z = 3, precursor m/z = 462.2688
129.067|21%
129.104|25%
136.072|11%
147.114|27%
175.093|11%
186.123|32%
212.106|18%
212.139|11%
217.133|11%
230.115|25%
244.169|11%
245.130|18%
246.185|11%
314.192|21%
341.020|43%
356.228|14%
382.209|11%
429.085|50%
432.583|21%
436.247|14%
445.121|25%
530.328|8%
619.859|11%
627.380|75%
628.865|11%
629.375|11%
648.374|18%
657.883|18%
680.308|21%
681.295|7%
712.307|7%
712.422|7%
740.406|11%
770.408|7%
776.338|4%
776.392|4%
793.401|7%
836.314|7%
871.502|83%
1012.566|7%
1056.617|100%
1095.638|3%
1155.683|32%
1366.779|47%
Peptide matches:
#1 AGTVGKPFPGVQVK: confident
Modifications: none | Chemical formula: C64H105N17O17 | Monoisotopic mass: 1383.7874 Da | Precursor neutral mass: 1383.785 Da | Residues whose order the peaks leave open: A1-G2, G5-K6, P7-F8, G10-Q12
Fragment annotation:
147.114 y1 +K
246.185 y2 +V
530.328 y5 +GVQ
627.380 y6 +P
314.192 y6++
871.502 y8 +PF
436.247 y8++
1056.617 y10 +GK
1155.683 y11 +V
628.865 y12++ +T
129.067 b2 +AG
230.115 b3 +T
619.859 b13++
129.104 y1-H2O
356.228 y3-H2O
648.374 y13-H2O++
212.106 b3-H2O
740.406 b8-H2O
186.123 int. GK
217.133 int. PF-CO
245.130 int. PF
382.209 int. PGVQ

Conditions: Sample organism: Cicer arietinum. For digestion, trypsin was used. Tandem mass spectra were obtained on TripleTOF 6600.